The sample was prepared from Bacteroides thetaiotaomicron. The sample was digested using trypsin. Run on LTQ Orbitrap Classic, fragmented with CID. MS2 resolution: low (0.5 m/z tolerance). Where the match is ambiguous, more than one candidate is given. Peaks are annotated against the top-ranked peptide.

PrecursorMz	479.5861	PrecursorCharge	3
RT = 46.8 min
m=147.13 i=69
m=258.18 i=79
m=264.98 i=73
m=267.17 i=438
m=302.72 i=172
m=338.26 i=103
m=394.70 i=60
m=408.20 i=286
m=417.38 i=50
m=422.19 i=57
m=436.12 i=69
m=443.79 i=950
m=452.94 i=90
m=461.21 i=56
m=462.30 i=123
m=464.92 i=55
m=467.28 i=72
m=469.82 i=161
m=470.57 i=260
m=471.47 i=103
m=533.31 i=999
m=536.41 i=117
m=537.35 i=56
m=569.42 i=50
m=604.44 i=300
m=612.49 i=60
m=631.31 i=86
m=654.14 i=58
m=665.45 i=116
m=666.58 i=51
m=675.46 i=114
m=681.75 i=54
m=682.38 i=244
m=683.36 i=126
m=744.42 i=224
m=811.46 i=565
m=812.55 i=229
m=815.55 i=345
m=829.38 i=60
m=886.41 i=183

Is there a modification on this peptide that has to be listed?
No, there is none to report.

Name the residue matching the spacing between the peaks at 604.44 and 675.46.
For a gap of 71.02, the match is alanine (A), with residue mass 71.04.

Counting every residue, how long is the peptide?
A total of 13 residues.

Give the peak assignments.
mz,ion
147.13,y1
436.12,y4
533.31,y5
267.17,y5 2+
604.44,y6
302.72,y6 2+
675.46,y7
338.26,y7 2+
394.70,y8 2+
417.38,b7 2+
452.94,b8 2+
631.31,b5-H2O
744.42,b6-H2O
815.55,b7-H2O
443.79,b8-H2O 2+

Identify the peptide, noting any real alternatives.
EYKVELAAPGMTK
Assignment confidence: 0.99

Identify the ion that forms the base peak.
That peak, m/z 533.31, is y5: the last 5 residues (PGMTK), charge 1+.

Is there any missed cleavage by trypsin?
Missed cleavages: 1; C-terminal to K3.

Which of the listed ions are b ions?
b7 and b8.

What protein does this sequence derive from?
Heat shock protein Hsp20 (ERS852557_02001, A0A174RZ40), residues 42 to 54 (not unique: other genes encoding it, 2).